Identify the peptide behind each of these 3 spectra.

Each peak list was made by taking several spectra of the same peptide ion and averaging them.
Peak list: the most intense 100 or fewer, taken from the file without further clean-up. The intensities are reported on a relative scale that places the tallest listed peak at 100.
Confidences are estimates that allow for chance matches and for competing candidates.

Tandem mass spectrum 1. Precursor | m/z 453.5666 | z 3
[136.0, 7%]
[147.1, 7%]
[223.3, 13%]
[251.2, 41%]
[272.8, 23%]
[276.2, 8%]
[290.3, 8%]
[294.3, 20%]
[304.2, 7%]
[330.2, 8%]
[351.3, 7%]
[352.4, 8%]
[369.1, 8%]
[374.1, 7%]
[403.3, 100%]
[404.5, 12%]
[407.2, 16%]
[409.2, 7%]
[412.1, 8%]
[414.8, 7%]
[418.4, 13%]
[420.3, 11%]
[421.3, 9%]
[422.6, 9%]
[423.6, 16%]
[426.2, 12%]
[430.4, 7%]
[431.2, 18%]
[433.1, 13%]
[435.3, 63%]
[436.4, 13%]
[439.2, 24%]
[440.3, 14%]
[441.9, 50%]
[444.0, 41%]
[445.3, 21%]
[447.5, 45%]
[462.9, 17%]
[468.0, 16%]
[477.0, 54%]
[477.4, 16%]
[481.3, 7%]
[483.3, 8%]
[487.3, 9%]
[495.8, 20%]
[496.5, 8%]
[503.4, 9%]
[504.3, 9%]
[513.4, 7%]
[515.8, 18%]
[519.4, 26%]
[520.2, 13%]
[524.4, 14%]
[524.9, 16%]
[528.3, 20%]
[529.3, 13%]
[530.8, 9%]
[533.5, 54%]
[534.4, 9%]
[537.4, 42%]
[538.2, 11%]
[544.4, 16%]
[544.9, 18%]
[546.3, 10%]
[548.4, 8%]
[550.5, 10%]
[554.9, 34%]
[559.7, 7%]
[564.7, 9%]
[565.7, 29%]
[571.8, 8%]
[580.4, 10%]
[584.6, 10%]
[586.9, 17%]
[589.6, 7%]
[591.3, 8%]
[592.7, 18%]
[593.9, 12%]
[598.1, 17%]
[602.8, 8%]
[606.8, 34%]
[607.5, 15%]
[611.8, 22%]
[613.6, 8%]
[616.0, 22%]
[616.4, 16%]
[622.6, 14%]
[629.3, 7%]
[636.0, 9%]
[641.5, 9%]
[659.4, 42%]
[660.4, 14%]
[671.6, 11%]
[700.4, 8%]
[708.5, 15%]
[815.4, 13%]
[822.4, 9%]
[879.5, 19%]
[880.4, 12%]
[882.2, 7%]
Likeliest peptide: HLTQGYDHLFK - confident, 99%
Formula: C63H91N17O17
Backbone bonds with an ion: 9 of 10
Fragment ions:
ion	m/z
y1 +K	147.1
y2 +F	294.3
y4 +HL	544.4
y5 +D	659.4
y5^2	330.2
y6 +Y	822.4
y7 +G	879.5
y8^2 +Q	504.3
y9^2 +T	554.9
b2 +HL	251.2
b5 +TQG	537.4
b6 +Y	700.4
b7 +D	815.4
b8^2 +H	477.0
b9^2 +L	533.5
b10^2 +F	606.8
y2-18	276.2
immonium Y	136.0
y5+i	660.4
y7+i	880.4

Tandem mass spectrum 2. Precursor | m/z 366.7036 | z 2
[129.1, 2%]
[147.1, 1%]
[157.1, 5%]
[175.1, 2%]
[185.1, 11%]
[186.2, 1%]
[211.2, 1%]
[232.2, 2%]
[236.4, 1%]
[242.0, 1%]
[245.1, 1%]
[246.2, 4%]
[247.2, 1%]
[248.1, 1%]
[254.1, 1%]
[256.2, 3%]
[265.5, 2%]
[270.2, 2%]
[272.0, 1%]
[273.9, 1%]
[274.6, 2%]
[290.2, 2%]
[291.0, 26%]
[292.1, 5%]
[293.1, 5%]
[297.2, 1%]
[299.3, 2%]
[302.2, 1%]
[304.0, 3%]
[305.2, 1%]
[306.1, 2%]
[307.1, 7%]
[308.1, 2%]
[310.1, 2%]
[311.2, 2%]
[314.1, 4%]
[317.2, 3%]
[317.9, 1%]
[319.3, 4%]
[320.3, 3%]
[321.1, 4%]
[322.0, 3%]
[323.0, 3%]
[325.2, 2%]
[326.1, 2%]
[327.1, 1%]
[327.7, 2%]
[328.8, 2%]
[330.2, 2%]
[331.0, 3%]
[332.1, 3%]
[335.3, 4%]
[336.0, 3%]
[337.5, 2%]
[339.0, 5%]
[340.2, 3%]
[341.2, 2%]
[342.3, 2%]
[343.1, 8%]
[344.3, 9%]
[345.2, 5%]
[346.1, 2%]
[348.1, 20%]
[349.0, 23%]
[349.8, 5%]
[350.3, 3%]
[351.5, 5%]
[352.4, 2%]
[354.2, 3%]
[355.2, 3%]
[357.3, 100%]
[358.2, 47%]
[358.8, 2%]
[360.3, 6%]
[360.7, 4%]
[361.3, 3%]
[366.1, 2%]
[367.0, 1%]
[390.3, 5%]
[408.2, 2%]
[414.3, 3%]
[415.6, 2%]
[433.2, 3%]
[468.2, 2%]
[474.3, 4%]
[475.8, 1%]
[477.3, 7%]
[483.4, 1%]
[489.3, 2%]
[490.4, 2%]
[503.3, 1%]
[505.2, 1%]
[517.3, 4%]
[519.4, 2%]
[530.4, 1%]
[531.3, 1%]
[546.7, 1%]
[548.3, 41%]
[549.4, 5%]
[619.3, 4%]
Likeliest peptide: IAASASGR - confident, 99%
Formula: C29H53N11O11
Backbone bonds with an ion: 6 of 7
Fragment ions:
ion	m/z
y1 +R	175.1
y4 +ASG	390.3
y5 +S	477.3
y6 +A	548.3
y7 +A	619.3
b2 +IA	185.1
b3 +A	256.2
b4 +S	343.1
b5 +A	414.3
precursor-18^2	357.3
y6+i	549.4

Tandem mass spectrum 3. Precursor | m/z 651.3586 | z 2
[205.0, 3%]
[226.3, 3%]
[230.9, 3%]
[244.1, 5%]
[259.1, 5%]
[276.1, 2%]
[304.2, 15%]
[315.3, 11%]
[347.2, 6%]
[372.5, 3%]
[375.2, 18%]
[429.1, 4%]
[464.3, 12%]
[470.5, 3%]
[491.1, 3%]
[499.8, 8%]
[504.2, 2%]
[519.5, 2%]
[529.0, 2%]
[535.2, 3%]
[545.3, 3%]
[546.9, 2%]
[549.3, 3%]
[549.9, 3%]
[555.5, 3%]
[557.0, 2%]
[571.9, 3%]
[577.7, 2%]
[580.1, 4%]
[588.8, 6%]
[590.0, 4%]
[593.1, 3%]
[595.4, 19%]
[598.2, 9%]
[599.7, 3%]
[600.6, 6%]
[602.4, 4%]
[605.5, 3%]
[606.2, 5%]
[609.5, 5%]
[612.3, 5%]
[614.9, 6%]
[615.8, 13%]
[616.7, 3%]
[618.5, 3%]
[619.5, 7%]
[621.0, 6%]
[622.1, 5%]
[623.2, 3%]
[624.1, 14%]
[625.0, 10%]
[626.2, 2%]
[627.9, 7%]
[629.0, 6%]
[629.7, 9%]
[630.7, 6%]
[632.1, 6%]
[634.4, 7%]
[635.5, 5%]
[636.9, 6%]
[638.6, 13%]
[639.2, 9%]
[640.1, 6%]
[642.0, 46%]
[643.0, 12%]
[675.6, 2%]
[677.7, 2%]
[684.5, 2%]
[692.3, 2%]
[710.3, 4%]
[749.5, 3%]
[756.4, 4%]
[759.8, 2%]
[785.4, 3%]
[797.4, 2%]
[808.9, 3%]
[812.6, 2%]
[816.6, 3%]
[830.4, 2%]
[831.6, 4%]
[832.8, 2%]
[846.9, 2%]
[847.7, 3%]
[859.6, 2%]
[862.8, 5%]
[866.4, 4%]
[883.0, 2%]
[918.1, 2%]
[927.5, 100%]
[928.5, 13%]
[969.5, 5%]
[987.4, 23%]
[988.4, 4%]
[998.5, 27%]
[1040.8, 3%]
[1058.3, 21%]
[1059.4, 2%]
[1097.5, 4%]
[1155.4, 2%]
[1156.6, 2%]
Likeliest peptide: GFVAPESSIVAPK - confident, 99%
Formula: C60H96N14O18
Backbone bonds with an ion: 6 of 12
Fragment ions:
ion	m/z
y2 +PK	244.1
y3 +A	315.3
y8	830.4
y9 +P	927.5
y9^2	464.3
y10 +A	998.5
y10^2	499.8
b2 +GF	205.0
b3 +V	304.2
b4 +A	375.2
b10	987.4
b10-18	969.5
a3	276.1
a4	347.2
precursor-18^2	642.0
y9+i	928.5
b10+i	988.4

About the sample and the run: The sample was obtained from Schizosaccharomyces pombe. Fragmentation was done with CID. Low-resolution MS/MS; allow 0.5 m/z on fragment masses.